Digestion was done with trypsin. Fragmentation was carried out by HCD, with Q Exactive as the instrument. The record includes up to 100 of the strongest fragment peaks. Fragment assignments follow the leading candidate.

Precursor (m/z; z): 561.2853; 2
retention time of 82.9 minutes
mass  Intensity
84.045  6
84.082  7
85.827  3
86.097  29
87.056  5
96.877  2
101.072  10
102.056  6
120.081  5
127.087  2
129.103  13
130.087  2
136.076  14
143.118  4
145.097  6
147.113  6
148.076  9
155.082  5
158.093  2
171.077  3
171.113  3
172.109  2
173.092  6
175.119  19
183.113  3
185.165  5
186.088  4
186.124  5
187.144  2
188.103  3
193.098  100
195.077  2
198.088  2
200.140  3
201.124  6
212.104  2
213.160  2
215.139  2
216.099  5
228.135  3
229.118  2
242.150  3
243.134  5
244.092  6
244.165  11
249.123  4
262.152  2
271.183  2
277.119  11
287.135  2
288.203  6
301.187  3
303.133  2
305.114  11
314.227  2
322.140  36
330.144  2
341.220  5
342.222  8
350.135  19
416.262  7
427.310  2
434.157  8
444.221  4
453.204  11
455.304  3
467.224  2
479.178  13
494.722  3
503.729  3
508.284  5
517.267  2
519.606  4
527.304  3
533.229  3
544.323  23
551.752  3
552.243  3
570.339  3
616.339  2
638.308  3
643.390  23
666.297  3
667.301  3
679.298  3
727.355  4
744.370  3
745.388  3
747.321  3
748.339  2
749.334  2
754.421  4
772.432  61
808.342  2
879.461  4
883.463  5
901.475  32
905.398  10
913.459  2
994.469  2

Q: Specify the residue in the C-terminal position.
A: R, that is, arginine.

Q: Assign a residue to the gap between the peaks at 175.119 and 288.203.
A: The step is 113.084; leucine or isoleucine (L/I) has residue mass 113.084 and matches it.

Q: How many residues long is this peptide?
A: The peptide has 8 residues.

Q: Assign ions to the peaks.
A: y1 at 175.119, y2 at 288.203, y3 at 416.262, y4 at 544.323, y5 at 643.390, y6 at 772.432, y7 at 901.475, b2 at 350.135, b3 at 479.178, y1-NH3 at 158.093, y6-H2O at 754.421, y7-H2O at 883.463, a1 at 193.098, a2 at 322.140, int VQ-CO at 200.140, int EV-CO at 201.124, int VQ at 228.135, int EV at 229.118, int QL at 242.150, Imm-E-H2O at 84.045, Imm-L/I at 86.097, Imm-Q at 101.072, Imm-E at 102.056, Imm-Y at 136.076

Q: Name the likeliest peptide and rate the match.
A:
- [+57.0215]-YEEVQQLR (probable)

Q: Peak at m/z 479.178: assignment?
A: m/z 479.178, ion b3, the first 3 residues (YEE), charge 1+.